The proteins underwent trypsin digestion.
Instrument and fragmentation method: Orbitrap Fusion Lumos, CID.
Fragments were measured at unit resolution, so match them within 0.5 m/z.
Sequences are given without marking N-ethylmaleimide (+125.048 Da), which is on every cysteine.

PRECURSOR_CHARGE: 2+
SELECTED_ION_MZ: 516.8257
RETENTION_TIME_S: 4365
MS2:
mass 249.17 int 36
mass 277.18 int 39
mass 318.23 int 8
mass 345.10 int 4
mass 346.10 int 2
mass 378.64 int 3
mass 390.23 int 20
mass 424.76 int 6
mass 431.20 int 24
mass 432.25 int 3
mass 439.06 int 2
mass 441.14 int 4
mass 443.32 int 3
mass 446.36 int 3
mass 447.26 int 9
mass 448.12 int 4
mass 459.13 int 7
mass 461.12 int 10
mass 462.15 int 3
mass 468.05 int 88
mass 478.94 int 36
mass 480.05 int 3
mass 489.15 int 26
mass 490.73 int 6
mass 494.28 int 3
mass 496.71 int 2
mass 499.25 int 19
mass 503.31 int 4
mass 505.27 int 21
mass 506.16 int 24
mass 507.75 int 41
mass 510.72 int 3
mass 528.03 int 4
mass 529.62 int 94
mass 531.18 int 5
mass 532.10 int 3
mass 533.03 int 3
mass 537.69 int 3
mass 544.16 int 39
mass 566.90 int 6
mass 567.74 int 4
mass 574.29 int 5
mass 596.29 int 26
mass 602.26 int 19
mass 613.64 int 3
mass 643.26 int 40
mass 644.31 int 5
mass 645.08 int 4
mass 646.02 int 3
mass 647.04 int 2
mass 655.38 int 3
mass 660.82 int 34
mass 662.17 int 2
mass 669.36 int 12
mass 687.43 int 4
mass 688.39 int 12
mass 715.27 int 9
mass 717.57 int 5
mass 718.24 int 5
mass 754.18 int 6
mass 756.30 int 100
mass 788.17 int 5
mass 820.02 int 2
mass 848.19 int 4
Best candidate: YLLVLINGK, 0.99
Chemical formula: C50H85N11O12 | Share of listed intensity explained: 45% | Bond coverage: 5 of 8 | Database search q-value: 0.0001 | Observed mass: 1031.637 Da | Residues whose order the peaks leave open: Y1-L2, N7-K9
Fragment annotation: 756.30 [y7] | 507.75 [prec-18^2] | 643.26 [y6] | 277.18 [b2] | 544.16 [y5] | 249.17 [a2] | 489.15 [b4] | 431.20 [y4] | 390.23 [b3] | 602.26 [b5] | 461.12 [a4] | 715.27 [b6] | 318.23 [y3] | 644.31 [y6 iso1] | 432.25 [y4 iso1]